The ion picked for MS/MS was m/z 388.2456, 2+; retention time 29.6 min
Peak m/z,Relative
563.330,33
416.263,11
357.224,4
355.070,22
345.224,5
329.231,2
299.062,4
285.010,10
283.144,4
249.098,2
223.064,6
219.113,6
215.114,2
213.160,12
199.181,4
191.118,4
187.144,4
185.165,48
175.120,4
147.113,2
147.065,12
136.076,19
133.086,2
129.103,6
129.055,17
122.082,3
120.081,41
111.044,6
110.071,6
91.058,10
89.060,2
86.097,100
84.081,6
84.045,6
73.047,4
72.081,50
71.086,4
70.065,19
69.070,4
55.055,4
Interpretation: VIFAIGR (very likely)
Mods: none
Formula: C37H62N10O8
Precursor error: +1.9 ppm
Share of listed intensity explained: 62%
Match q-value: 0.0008
Species: Helicobacter pylori
Fragment assignments:
72.081 → Imm-V
86.097 → Imm-L/I
120.081 → Imm-F
175.120 → y1
185.165 → a2
191.118 → FA-CO internal
213.160 → b2
215.114 → y2-NH3
219.113 → FA internal
345.224 → y3
416.263 → y4
563.330 → y5

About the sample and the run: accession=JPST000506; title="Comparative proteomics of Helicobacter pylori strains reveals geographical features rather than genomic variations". Sample details: organism: Helicobacter pylori. Proteolysis: trypsin.